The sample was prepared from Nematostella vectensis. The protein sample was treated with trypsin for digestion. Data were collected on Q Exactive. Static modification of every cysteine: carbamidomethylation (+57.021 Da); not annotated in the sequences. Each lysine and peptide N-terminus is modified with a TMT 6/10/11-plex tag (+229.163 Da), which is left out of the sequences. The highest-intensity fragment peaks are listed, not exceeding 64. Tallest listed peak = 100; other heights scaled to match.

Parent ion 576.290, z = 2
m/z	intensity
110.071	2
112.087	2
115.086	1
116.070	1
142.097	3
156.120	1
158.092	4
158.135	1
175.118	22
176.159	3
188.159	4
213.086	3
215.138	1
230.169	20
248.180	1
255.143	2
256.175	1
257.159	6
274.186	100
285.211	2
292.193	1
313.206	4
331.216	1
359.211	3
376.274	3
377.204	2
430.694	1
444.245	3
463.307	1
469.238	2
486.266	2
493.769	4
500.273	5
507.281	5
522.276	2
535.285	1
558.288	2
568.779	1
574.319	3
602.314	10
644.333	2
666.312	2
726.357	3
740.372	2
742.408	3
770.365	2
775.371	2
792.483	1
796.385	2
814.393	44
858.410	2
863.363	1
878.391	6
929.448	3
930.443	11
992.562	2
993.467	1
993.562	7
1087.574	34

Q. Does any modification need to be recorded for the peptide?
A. Yes. Mods: oxidation on M1.

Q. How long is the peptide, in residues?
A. Its length is 8 residues.

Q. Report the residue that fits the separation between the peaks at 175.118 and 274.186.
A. Difference 99.068, in line with valine (V) (residue mass 99.068).

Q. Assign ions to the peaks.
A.
112.087 → imm R-NH3
158.092 → y1-NH3
175.118 → y1
213.086 → internal PD
230.169 → intact tag
256.175 → y2-H2O
257.159 → y2-NH3
274.186 → y2
377.204 → b1
444.245 → b2-CH4SO
469.238 → y4-NH3
486.266 → y4
602.314 → b4-CH4SO
644.333 → y6
666.312 → b4
775.371 → y7
814.393 → b6-CH4SO
878.391 → b6

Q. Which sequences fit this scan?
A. M(ox)MGTPDVR, probability 0.98

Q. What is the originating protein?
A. Large ribosomal subunit protein eL31 (NEMVEDRAFT_v1g235042, A7S786), residues 53 to 60.

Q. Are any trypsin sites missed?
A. Count: 0.

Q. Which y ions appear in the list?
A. y1, y2, y4, y6 and y7.

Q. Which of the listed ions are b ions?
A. b1, b4 and b6.